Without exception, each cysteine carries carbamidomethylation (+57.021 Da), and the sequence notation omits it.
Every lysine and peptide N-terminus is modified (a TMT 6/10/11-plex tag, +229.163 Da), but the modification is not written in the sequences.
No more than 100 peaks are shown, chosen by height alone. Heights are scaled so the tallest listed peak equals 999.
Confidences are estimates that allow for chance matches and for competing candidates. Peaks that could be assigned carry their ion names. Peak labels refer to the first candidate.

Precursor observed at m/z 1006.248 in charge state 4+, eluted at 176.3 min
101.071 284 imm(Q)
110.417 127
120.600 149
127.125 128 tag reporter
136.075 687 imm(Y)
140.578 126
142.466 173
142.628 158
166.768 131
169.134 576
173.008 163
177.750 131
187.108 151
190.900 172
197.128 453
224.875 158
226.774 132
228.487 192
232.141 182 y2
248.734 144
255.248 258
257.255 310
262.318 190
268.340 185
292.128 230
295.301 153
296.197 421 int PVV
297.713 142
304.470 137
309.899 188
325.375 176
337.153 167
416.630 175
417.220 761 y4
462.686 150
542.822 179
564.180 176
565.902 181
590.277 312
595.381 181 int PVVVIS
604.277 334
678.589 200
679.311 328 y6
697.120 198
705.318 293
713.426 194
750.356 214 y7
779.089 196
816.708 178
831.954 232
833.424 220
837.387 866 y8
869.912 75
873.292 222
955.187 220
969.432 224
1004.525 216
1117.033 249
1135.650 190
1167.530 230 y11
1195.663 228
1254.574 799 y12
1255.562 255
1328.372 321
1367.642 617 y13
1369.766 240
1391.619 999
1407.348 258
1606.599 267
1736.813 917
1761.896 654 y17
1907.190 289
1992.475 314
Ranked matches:
* ASNNYGSM[+15.9949]EATTIVDVQYAPVVVISQTTSAFDGQGR, probability 90%
Modifications: oxidation on M8 | Molecular formula: C170[13C]4H274N45[15N]O61S | Theoretical neutral mass: 4020.9578 Da | Matched intensity: 31% | Protein: Hemicentin (MGAL_10B047027, A0A8B6FU41) | Protein's organism: Mytilus galloprovincialis | Measured neutral mass: 4020.963 Da

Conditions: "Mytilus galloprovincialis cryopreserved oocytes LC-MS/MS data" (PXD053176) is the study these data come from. Sample from Mytilus galloprovincialis. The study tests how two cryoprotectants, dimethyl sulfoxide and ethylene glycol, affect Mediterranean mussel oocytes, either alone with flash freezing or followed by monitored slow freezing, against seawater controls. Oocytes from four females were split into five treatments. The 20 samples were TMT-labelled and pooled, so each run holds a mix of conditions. Recorded for this sample: material: oocytes; multiplexed conditions: seawater control, DMSO 1.5 M, ethylene glycol 1.5 M, each cryoprotectant with flash freezing or monitored slow freezing; fraction: 4. For digestion, trypsin was used. Recorded on LTQ Orbitrap Elite.